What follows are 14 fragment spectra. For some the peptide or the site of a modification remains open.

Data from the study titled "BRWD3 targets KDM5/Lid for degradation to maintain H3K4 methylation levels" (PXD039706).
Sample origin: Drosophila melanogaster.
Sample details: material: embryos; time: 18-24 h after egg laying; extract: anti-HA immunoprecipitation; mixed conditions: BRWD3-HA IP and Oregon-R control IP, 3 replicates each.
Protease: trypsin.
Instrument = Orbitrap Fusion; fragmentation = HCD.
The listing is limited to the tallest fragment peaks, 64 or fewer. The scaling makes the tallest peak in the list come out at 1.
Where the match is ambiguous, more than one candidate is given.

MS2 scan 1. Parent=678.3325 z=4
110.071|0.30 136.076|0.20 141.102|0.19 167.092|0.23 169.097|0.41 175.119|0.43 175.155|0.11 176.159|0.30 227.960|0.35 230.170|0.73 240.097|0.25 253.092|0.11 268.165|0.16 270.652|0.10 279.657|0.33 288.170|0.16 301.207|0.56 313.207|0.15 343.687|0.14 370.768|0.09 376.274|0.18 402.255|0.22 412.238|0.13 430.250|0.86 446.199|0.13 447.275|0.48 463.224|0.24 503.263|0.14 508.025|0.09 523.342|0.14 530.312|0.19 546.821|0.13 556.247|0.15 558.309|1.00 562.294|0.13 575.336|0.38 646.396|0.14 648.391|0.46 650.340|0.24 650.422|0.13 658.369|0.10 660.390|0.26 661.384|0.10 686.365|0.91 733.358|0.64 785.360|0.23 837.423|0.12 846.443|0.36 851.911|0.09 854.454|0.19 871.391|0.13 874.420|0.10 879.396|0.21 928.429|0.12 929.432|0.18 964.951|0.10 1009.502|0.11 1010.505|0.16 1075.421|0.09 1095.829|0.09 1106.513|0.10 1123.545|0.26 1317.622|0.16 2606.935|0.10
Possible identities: {"(tmt)-AEQQPAVSTHDH(cam)NYLGNVNSSR": "70%", "(tmt)-AEQQPAVSTH(cam)DHNYLGNVNSSR": "5%"}
These differ only in where the modification sits.
Ions assigned (best match):
imm. H	110.071
imm. Y	136.076
int(PA-CO)	141.102
int(PA)	169.097
y1	175.119
intact tag	230.170
int(HD)	253.092
int(PAV)	268.165
b1	301.207
a2	402.255
b2-H2O	412.238
b2	430.250
y4-NH3	446.199
y4	463.224
a3	530.312
b3	558.309
y5	562.294
a4	658.369
b4	686.365
y7	733.358
y13++	785.360
b6-NH3	837.423
y8	846.443
b6	854.454
y15++	879.396
y9	1009.502
y10-NH3	1106.513
y10	1123.545
y11	1317.622

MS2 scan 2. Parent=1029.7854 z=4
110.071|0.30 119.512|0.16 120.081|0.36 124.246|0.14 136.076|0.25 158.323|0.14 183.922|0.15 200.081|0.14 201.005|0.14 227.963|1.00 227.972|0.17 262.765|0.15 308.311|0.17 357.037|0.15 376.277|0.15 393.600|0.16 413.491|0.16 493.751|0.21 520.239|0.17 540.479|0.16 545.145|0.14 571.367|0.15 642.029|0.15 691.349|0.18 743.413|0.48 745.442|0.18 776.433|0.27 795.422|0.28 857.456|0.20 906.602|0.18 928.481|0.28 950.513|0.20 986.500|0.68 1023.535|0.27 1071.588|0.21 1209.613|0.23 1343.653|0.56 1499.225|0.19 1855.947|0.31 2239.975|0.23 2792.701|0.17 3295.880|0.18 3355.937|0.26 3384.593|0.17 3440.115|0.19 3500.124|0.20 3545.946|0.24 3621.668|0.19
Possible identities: {"(tmt)-LDLGDNEIEDLPPYLGYLPGLHELWLDHNQLQR selected as M+1": "90%"}
Modifications: a TMT 6/10/11-plex tag on the N-terminus | Intensity explained: 37% | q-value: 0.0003
Ions assigned:
imm. H	110.071
imm. Y	136.076
b3	571.367
int(PPYLGY)	691.349
b5	743.413
y6	795.422
b6	857.456
y15++	928.481
b7	986.500
y8	1023.535
y9	1209.613
b10	1343.653
y15	1855.947

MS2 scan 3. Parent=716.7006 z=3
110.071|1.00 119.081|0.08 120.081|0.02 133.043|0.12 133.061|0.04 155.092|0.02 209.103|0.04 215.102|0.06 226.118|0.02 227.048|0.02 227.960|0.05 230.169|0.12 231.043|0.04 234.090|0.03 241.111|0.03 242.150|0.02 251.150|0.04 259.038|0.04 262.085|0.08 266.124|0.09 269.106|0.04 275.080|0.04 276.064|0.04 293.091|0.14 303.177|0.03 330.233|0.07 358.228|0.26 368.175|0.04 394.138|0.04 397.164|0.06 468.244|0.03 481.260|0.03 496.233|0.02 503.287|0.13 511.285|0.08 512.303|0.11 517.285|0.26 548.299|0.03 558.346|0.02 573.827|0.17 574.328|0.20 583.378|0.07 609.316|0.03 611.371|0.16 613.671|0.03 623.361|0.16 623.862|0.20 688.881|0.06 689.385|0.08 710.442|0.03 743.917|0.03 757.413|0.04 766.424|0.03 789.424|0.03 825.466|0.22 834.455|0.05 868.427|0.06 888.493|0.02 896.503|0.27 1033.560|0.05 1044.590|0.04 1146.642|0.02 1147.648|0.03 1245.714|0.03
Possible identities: {"(tmt)-QPGVVDAHLVMHQLTC(cam)N": "99%"}
Modifications: a TMT 6/10/11-plex tag on the N-terminus and carbamidomethylation on C16 | Precursor error: -0.9 ppm | Intensity explained: 83% | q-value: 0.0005
Ions assigned:
imm. H	110.071
imm. C(cam)	133.043
y1	133.061
int(AH)	209.103
int(VD)	215.102
intact tag	230.169
int(TC(cam)-CO)	234.090
int(MH-CO)	241.111
int(QL)	242.150
int(HL)	251.150
int(TC(cam))	262.085
int(HQ)	266.124
int(MH)	269.106
y2-H2O	275.080
y2-NH3	276.064
y2	293.091
a1	330.233
b1	358.228
int(VMH)	368.175
y3	394.138
int(MHQ)	397.164
int(PGVVD)	468.244
int(HLVM)	481.260
int(VMHQ)	496.233
b3	512.303
b8++	517.285
b9++	573.827
b9++ iso1	574.328
a4	583.378
b4	611.371
b10++	623.361
b10++ iso1	623.862
b11++	688.881
b11++ iso1	689.385
b5	710.442
b12++	757.413
b6	825.466
b7	896.503
b8	1033.560
b9	1146.642
b9 iso1	1147.648
b10	1245.714

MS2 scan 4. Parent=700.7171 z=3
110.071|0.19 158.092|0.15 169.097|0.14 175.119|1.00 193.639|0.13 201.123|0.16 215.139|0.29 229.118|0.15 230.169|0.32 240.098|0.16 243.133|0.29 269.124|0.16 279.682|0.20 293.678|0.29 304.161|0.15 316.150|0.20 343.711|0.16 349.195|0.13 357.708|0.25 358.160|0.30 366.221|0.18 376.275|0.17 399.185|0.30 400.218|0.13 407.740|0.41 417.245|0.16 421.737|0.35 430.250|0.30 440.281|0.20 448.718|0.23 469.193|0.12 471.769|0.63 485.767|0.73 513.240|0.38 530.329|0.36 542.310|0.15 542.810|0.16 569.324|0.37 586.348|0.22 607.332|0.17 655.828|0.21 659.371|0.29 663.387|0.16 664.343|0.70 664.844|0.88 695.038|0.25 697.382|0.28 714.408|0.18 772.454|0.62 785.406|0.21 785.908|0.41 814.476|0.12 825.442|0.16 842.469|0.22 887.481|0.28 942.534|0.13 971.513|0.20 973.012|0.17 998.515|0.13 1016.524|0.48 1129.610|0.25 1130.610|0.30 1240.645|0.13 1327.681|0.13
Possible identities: {"(tmt)-RAEQQQLEDIELLER selected as M+1": "99%"}
Modifications: a TMT 6/10/11-plex tag on the N-terminus | Intensity explained: 71% | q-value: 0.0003
Ions assigned:
y1-NH3	158.092
y1	175.119
b1++	193.639
int(DI-CO)	201.123
int(LE-CO)	215.139
int(DI)	229.118
intact tag	230.169
int(LE)	243.133
b3++	293.678
y2	304.161
b4-NH3++	349.195
b4++	357.708
int(LED)	358.160
y3-NH3	400.218
y3	417.245
b5++	421.737
b2-NH3	440.281
b6++	485.767
y4	530.329
b7++	542.310
b7++ iso1	542.810
b3-NH3	569.324
b3	586.348
b9-NH3++	655.828
y5	659.371
b9++	664.343
b9++ iso1	664.844
b4-NH3	697.382
b4	714.408
y6	772.454
b11++	785.406
b11++ iso1	785.908
a5	814.476
b5-NH3	825.442
b5	842.469
y7	887.481
y8-H2O	998.515
y8	1016.524
y9	1129.610
y9 iso1	1130.610
y10-NH3	1240.645
b9	1327.681

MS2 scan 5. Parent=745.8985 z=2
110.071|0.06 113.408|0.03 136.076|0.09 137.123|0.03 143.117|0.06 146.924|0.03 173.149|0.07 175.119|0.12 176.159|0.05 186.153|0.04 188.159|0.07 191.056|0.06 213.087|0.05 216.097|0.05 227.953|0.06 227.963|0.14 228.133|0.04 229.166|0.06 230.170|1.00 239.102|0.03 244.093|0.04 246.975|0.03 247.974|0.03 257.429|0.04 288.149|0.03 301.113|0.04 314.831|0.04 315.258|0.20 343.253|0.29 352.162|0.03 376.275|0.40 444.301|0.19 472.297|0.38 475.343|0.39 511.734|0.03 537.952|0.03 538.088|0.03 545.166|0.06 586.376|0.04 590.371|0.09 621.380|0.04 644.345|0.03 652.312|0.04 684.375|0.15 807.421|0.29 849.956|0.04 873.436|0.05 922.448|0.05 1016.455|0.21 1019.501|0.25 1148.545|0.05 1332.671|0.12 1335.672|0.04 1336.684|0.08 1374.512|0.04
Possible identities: {"(tmt)-LEPDGC(cam)N(deam)VK(tmt)": "99%"}
Modifications: a TMT 6/10/11-plex tag on the N-terminus, carbamidomethylation on C6, deamidation on N7 and a TMT 6/10/11-plex tag on K9 | Precursor error: -1.9 ppm | Intensity explained: 67% | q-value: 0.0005
Ions assigned:
int(PD)	213.087
intact tag	230.170
a1	315.258
b1	343.253
y1	376.275
a2	444.301
b2	472.297
y2	475.343
int(PDGC(cam)N(deam))	545.166
y3	590.371
b4	684.375
y5	807.421
y6	922.448
b7	1016.455
y7	1019.501
y8	1148.545

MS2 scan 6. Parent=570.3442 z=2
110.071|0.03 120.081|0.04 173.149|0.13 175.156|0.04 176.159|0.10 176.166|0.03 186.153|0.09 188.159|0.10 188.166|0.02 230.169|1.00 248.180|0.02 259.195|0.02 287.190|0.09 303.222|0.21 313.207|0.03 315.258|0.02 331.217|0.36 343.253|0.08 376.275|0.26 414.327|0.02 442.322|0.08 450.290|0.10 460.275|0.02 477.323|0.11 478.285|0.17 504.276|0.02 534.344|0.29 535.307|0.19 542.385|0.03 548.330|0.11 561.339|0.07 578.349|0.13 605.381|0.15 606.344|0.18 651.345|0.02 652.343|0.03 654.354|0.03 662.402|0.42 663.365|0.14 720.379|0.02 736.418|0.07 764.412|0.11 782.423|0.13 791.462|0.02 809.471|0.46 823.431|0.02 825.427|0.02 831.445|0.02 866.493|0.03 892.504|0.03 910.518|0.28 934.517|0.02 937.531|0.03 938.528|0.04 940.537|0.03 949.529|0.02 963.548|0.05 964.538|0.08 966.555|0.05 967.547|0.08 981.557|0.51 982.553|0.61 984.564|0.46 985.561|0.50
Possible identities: {"(tmt)-TFGAGTK(tmt)": "99%"}
Modifications: a TMT 6/10/11-plex tag on the N-terminus and a TMT 6/10/11-plex tag on K7 | Precursor error: -1.2 ppm | Intensity explained: 52% | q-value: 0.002
Ions assigned:
imm. F	120.081
intact tag	230.169
a1	303.222
b1	331.217
y1	376.275
a2	450.290
b2-H2O	460.275
y2	477.323
b2	478.285
y3	534.344
b3	535.307
p-H2O++	561.339
a4	578.349
y4	605.381
b4	606.344
y5	662.402
b5	663.365
a6	736.418
b6	764.412
y6-H2O	791.462
y6	809.471

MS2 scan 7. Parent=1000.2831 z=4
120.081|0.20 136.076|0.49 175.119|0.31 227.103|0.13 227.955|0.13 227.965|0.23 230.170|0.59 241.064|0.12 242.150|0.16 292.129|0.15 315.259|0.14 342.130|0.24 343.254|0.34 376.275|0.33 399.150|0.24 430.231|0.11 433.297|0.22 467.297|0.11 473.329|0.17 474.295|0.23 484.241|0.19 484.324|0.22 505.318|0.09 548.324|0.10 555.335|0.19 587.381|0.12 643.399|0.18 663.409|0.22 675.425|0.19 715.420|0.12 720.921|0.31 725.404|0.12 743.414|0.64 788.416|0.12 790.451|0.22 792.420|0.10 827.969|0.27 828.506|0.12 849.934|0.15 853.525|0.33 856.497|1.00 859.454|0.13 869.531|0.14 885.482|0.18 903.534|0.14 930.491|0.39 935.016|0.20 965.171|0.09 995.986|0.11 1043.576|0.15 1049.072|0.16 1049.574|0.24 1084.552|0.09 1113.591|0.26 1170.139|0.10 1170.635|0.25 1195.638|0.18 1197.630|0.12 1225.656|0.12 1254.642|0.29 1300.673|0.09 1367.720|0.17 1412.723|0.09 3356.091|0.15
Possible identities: {"(tmt)-LPDSTIPEDGLYQLEVEVDVDDK(tmt)DGNVVPLVR selected as M+1": "98%"}
Modifications: a TMT 6/10/11-plex tag on the N-terminus and a TMT 6/10/11-plex tag on K23 | Intensity explained: 63% | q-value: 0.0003
Ions assigned:
imm. Y	136.076
y1	175.119
int(PE)	227.103
intact tag	230.170
int(QL)	242.150
int(YQ)	292.129
a1	315.259
int(PED)	342.130
b1	343.254
int(PEDG)	399.150
y4-NH3	467.297
y4	484.324
b3	555.335
y10++	663.409
a5	715.420
y11++	720.921
b5-H2O	725.404
b5	743.414
y13++	827.969
a6	828.506
y8	853.525
b6	856.497
y14++	885.482
y15++	935.016
y17++	1049.072
y17++ iso1	1049.574
y18++	1113.591
y19++	1170.139
y19++ iso1	1170.635
b9	1197.630
y20-NH3++	1225.656
b10	1254.642
b11	1367.720

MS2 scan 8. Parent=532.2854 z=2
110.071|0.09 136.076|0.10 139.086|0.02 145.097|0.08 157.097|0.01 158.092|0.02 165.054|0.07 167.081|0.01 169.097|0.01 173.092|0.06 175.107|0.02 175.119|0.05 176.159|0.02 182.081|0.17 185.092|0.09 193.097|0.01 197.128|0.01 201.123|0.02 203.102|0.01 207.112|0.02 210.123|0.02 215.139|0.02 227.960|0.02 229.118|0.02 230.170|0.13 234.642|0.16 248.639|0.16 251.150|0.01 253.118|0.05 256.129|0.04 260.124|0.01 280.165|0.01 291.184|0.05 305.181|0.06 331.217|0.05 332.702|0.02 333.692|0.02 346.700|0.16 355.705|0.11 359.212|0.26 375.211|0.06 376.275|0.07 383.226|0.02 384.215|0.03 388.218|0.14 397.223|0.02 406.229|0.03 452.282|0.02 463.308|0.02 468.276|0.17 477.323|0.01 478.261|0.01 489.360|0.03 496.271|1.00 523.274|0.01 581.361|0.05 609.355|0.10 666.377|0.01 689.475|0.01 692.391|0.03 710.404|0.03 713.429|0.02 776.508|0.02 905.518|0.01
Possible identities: {"(tmt)-EHITTAY": "98%"}
Modifications: a TMT 6/10/11-plex tag on the N-terminus | Precursor error: +1.3 ppm | Intensity explained: 69% | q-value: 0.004
Ions assigned:
imm. H	110.071
imm. Y	136.076
int(TA-CO)	145.097
int(TA)	173.092
int(TT-CO)	175.107
y1	182.081
int(TT-H2O)	185.092
int(IT-H2O)	197.128
int(TT)	203.102
int(IT)	215.139
intact tag	230.170
int(HI)	251.150
y2	253.118
a1	331.217
b4-H2O++	346.700
b4++	355.705
b1	359.212
b5-H2O++	397.223
b5++	406.229
a2	468.276
b2-H2O	478.261
b2	496.271
p-H2O++	523.274
a3	581.361
b3	609.355
b4-H2O	692.391
b4	710.404

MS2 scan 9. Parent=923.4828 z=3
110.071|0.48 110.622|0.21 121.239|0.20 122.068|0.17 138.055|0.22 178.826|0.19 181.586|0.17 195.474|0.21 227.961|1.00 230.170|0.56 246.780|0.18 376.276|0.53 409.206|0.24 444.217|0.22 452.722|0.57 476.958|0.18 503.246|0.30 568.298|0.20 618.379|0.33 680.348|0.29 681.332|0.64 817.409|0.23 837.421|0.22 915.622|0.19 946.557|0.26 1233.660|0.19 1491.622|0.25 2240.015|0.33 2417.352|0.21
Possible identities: {"(tmt)-GEYTHSTLQDYPSISQINQK(tmt) selected as M+1": "90%"}
Modifications: a TMT 6/10/11-plex tag on the N-terminus and a TMT 6/10/11-plex tag on K20 | Intensity explained: 49% | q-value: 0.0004
Ions assigned:
imm. H	110.071
intact tag	230.170
y1	376.276
b5++	409.206
b6++	452.722
b7++	503.246
y3	618.379
b4	680.348
b10++	681.332
b5	817.409
y6	946.557

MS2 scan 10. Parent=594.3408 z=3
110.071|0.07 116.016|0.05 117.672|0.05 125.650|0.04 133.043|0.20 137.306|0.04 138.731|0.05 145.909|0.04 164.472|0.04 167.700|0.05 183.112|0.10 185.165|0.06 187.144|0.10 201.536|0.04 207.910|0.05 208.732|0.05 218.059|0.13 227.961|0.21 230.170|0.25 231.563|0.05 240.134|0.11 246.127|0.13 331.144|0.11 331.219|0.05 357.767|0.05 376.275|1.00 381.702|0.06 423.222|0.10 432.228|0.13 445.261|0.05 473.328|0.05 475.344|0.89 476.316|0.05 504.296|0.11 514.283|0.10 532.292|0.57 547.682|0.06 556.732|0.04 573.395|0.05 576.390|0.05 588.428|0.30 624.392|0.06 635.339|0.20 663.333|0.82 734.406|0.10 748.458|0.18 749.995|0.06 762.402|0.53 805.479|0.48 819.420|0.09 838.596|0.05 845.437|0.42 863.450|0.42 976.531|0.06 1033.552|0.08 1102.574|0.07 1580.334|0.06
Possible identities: {"(tmt)-TNSMVTLGC(cam)LVK(tmt)": "99%"}
Modifications: a TMT 6/10/11-plex tag on the N-terminus, carbamidomethylation on C9 and a TMT 6/10/11-plex tag on K12 | Precursor error: +0.7 ppm | Intensity explained: 75% | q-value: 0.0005
Ions assigned:
imm. C(cam)	133.043
int(GC(cam))	218.059
intact tag	230.170
int(LGC(cam))	331.144
b1	331.219
y1	376.275
b2	445.261
y2	475.344
a3	504.296
b3-H2O	514.283
b3	532.292
y3	588.428
a4	635.339
b4	663.333
a5	734.406
y4	748.458
b5	762.402
y5	805.479
b6-H2O	845.437
b6	863.450
b7	976.531
b8	1033.552

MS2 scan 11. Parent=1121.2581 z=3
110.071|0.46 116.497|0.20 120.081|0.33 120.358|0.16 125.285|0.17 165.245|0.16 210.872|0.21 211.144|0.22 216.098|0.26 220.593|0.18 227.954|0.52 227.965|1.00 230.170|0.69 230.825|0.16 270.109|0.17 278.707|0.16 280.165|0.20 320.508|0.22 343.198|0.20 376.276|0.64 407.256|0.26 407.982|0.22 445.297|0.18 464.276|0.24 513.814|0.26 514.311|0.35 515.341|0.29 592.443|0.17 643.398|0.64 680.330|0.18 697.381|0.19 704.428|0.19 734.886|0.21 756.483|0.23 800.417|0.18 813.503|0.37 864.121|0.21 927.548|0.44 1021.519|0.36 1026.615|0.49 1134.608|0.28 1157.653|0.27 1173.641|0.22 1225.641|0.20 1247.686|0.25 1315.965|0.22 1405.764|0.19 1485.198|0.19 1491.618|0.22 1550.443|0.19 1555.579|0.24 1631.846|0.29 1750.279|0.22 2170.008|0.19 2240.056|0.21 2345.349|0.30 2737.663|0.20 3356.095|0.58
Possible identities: {"(tmt)-ATLQIGNVMPLSQM(ox)PEGTIIC(cam)NLEEK(tmt) selected as M+1": "70%", "(tmt)-ATLQIGNVM(ox)PLSQMPEGTIIC(cam)NLEEK(tmt) selected as M+1": "15%", "(tmt)-ATLQIGNVMP(ox)LSQMPEGTIIC(cam)NLEEK(tmt) selected as M+1": "10%"}
These differ only in where the modification sits.
Ions assigned (best match):
intact tag	230.170
int(TLQ)	343.198
y1	376.276
b3	515.341
b4	643.398
b5	756.483
b6	813.503
b7	927.548
y6	1021.519
b8	1026.615
y7	1134.608
b9	1157.653
y8	1247.686
y10	1405.764
y12	1631.846

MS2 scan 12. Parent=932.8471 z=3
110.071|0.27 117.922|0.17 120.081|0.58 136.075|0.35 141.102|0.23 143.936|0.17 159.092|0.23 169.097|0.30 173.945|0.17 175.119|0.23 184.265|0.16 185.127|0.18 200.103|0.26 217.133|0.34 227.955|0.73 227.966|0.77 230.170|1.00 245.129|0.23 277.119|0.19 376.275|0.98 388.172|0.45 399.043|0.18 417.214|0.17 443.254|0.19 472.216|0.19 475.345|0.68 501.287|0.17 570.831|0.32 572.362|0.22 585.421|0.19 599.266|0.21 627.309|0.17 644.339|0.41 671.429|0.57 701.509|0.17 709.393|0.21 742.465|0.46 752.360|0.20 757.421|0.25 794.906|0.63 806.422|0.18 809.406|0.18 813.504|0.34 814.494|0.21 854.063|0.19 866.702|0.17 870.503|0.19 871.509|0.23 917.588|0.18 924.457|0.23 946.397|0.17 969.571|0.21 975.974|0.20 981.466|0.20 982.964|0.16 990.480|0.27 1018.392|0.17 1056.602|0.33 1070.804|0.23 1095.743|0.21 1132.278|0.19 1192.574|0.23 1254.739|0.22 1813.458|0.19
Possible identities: {"(tmt)-TIQVAAQQALQDGWSVLLPTAAER selected as M+1": "90%"}
Modifications: a TMT 6/10/11-plex tag on the N-terminus | Intensity explained: 26% | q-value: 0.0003
Ions assigned:
imm. W	159.092
y1	175.119
intact tag	230.170
b3	572.362
y6-NH3	627.309
y6	644.339
b4	671.429
b5	742.465
y7	757.421
b6	813.504
y8	870.503
y8 iso1	871.509
y9	969.571
y10	1056.602

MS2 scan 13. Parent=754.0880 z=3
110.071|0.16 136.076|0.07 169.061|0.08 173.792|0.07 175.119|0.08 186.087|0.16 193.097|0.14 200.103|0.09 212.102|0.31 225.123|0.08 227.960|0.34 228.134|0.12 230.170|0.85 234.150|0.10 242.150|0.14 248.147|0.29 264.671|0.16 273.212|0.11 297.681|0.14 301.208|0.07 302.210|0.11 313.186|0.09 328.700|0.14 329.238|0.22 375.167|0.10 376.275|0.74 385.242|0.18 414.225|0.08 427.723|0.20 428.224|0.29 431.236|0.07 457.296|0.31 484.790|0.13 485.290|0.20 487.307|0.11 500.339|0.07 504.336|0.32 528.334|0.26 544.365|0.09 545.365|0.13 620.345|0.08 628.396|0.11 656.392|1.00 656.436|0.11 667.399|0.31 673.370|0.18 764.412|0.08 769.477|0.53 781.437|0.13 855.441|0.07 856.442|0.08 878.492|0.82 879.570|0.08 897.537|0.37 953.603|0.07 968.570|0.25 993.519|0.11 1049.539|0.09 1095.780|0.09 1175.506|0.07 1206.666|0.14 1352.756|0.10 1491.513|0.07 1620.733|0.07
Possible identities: {"(tmt)-VQAQLQALNADPNYQK(tmt) selected as M+1": "98%"}
Modifications: a TMT 6/10/11-plex tag on the N-terminus and a TMT 6/10/11-plex tag on K16 | Intensity explained: 63% | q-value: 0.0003
Ions assigned:
imm. Y	136.076
int(NA)	186.087
int(QA)	200.103
int(PN)	212.102
int(LN)	228.134
intact tag	230.170
int(QL)	242.150
int(AQL)	313.186
b1	329.238
int(PNY)	375.167
y1	376.275
y5-NH3++	431.236
b2	457.296
y2-NH3	487.307
a3	500.339
y2	504.336
b3	528.334
a4	628.396
b4	656.392
y3	667.399
y4-NH3	764.412
b5	769.477
y4	781.437
y5	878.492
b6	897.537
b7	968.570
y6	993.519

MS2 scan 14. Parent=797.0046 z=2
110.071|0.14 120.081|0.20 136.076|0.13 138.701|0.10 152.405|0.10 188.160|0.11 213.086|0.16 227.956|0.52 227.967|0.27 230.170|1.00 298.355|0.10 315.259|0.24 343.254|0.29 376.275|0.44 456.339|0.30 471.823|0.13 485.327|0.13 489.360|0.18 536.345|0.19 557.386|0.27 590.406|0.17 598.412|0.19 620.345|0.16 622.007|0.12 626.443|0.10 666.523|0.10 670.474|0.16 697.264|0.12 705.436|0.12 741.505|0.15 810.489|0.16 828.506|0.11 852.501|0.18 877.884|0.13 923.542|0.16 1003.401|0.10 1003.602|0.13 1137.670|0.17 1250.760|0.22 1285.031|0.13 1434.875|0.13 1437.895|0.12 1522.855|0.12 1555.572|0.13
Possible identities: {"(tmt)-LLTIAFN(deam)TLK(tmt)": "99%"}
Modifications: a TMT 6/10/11-plex tag on the N-terminus, deamidation on N7 and a TMT 6/10/11-plex tag on K10 | Precursor error: -0.5 ppm | Intensity explained: 52% | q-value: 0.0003
Ions assigned:
imm. F	120.081
intact tag	230.170
a1	315.259
b1	343.254
y1	376.275
b2	456.339
y2	489.360
b3	557.386
y3	590.406
b4	670.474
y4	705.436
b5	741.505
y5	852.501
y6	923.542
b7	1003.602
y8	1137.670
y9	1250.760